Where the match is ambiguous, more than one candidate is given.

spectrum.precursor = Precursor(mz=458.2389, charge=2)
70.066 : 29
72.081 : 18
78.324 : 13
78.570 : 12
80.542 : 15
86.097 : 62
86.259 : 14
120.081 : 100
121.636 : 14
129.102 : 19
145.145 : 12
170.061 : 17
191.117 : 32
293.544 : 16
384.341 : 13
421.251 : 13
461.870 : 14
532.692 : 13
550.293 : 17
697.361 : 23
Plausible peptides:
1) AFFEVFR: 0.95
Calculated mass: 914.4650 Da
Precursor error: -2.0 ppm
Bond coverage: 3 of 6
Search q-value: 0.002
Protein: Uncharacterized protein (ASPBRDRAFT_25073, A0A1L9V0E2)
Position in protein: 71-77
Precursor neutral mass: 914.463 Da
What each peak is: immonium F 120.081; a2 191.117; y5 697.361; immonium V 72.081; y4 550.293; y3 421.251

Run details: Sample organism: Aspergillus brasiliensis CBS 101740. The sample: strain: CBS 101740; material: conidia; treatment: pulsed light; dose: 1.24 J/cm2. Digestion protease: trypsin. Instrument used: Q Exactive HF.